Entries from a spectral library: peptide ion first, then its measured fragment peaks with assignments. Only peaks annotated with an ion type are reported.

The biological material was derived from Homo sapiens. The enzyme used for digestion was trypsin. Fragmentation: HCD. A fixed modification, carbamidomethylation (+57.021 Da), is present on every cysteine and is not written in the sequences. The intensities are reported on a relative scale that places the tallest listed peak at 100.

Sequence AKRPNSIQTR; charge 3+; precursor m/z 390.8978
[158.094, 5] y(1)-NH3
[175.120, 14] y(1)
[276.169, 17] y(2)
[318.686, 4] b(6)-H2O^2
[319.180, 7] b(6)-NH3^2
[327.690, 7] b(6)^2
[356.244, 5] b(3)
[368.205, 4] internal-RPN
[375.721, 4] b(7)-NH3^2
[384.232, 6] b(7)^2
[384.893, 7] prec-H2O^3
[385.226, 14] prec-NH3^3
[386.219, 9] y(3)-H2O
[387.202, 15] y(3)-NH3
[404.228, 100] y(3)
[408.228, 4] y(7)^2
[477.269, 4] y(8)-H2O^2
[477.766, 11] y(8)-NH3^2
[486.276, 56] y(8)^2
[517.313, 21] y(4)
[541.813, 13] y(9)-NH3^2
[550.324, 50] y(9)^2
[567.337, 10] b(5)
[604.346, 11] y(5)
[626.380, 6] a(6)
[636.364, 16] b(6)-H2O
[637.353, 11] b(6)-NH3
[654.373, 15] b(6)
[718.389, 5] y(6)
[815.436, 8] y(7)
P(correct): 99%

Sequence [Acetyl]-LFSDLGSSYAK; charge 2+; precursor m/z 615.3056
[120.081, 14] imm(F)
[128.107, 80] a(1)
[129.102, 8] y(1)-H2O
[130.085, 3] y(1)-NH3
[136.075, 8] imm(Y)
[147.113, 6] y(1)
[218.150, 5] y(2)
[275.175, 47] a(2)
[285.159, 4] b(2)-H2O
[303.170, 12] b(2)
[381.210, 5] y(3)
[468.247, 5] y(4)
[487.218, 3] b(4)-H2O
[505.231, 7] b(4)
[555.277, 4] y(5)
[612.298, 27] y(6)
[725.381, 19] y(7)
[840.411, 18] y(8)
[909.426, 7] y(9)-H2O
[927.441, 100] y(9)
[1056.502, 6] y(10)-H2O
[1074.508, 36] y(10)
P(correct): 99%

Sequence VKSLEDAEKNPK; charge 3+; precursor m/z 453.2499
[129.103, 100] y(1)-H2O
[130.087, 4] y(1)-NH3
[147.113, 5] y(1)
[226.156, 5] y(2)-H2O
[228.171, 4] b(2)
[244.167, 13] y(2)
[299.173, 3] y(5)-H2O^2
[343.696, 4] y(6)^2
[358.209, 14] y(3)
[443.226, 6] internal-AEKN
[486.304, 18] y(4)
[522.275, 4] y(9)^2
[565.789, 28] y(10)^2
[615.351, 6] y(5)
[629.839, 6] y(11)^2
[801.413, 19] y(7)
[930.456, 18] y(8)
P(correct): 99%

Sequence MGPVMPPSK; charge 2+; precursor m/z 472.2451
[127.088, 6] internal-GP-CO
[129.103, 3] y(1)-H2O
[130.088, 2] y(1)-NH3
[147.114, 4] y(1)
[155.083, 10] internal-GP
[161.076, 4] a(2)
[169.135, 29] internal-PV-CO
[189.071, 10] b(2)
[197.131, 20] internal-PV
[201.108, 2] internal-MP-CO
[216.137, 1] y(2)-H2O
[229.102, 2] internal-MP
[234.148, 3] y(2)
[254.152, 9] internal-GPV
[282.148, 3] internal-PPS
[286.125, 8] b(3)
[313.190, 3] y(3)-H2O
[328.171, 4] internal-PVM
[331.201, 13] y(3)
[357.199, 10] a(4)
[369.209, 2] y(7)-H2O^2
[378.213, 65] y(7)^2
[385.194, 6] b(4)
[406.724, 6] y(8)^2
[410.244, 7] y(4)-H2O
[428.254, 100] y(4)
[463.727, 2] prec-NH3^2
[516.232, 2] b(5)
[541.287, 5] y(5)-H2O
[559.297, 58] y(5)
[609.311, 1] internal-PVMPPS
[658.366, 25] y(6)
[755.419, 18] y(7)
[812.441, 33] y(8)
P(correct): 99%